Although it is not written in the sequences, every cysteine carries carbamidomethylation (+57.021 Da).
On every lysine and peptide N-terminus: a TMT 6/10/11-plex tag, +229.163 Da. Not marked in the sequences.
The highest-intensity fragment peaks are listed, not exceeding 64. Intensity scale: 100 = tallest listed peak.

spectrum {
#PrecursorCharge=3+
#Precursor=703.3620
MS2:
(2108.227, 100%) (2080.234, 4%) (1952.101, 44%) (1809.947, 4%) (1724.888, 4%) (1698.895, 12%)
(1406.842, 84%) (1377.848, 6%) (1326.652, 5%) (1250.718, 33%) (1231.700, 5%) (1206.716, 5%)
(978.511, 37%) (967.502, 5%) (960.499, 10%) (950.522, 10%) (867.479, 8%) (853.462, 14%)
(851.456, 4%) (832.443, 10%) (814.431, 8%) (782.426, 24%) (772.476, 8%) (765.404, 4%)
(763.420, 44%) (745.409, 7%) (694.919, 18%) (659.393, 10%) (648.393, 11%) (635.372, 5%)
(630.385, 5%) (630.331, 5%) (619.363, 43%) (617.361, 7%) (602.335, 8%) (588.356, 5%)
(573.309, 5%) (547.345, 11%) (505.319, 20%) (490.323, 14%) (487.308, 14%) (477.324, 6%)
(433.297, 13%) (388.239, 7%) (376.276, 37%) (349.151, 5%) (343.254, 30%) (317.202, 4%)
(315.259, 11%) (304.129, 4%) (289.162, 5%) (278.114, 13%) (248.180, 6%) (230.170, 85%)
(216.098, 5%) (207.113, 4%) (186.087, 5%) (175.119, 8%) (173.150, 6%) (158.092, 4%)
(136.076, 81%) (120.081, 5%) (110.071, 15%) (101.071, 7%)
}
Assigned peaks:
  376.276 y1
  505.319 y2
  619.363 y3
  782.426 y4
  853.462 y5
  967.502 y6
  343.254 b1
  490.323 b2
  547.345 b3
  648.393 b4
  763.420 b5
  978.511 b7
  1326.652 b10
  487.308 y2-H2O
  602.335 y3-NH3
  765.404 y4-NH3
  630.385 b4-H2O
  745.409 b5-H2O
  832.443 b6-H2O
  960.499 b7-H2O
  315.259 a1
  158.092 int NA-CO
  186.087 int NA
  216.098 int SQ
  278.114 int YN
  349.151 int YNA
  101.071 immonium Q
  120.081 immonium F
  136.076 immonium Y
  230.170 whole tag
Candidate sequences:
1. IFGTDSQYNAYNEK: 0.99
PTMs: only the fixed ones; Elemental formula: C89[13C]8H144N20[15N]2O30; Calculated monoisotopic mass: 2107.0628 Da; Intensity explained: 55%; Bond coverage: 12 of 13; Protein match: Methylsterol monooxygenase 1 (MSMO1, Q15800); Location: 271-284; Taxon: Homo sapiens; Measured neutral mass: 2107.064 Da; Stretches of unproven order: S6-Q7

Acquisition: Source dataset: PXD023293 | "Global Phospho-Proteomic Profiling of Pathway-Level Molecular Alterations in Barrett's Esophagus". The sample under study is from Homo sapiens. Recorded for this sample: material: esophageal biopsy; multiplexed: Barrett's esophagus, paired adjacent normal and non-Barrett's control biopsies. Digestion enzyme: trypsin. Spectra were acquired on Q Exactive HF-X. Fragment peaks have been charge-reduced to 1+ wherever their charge could be determined.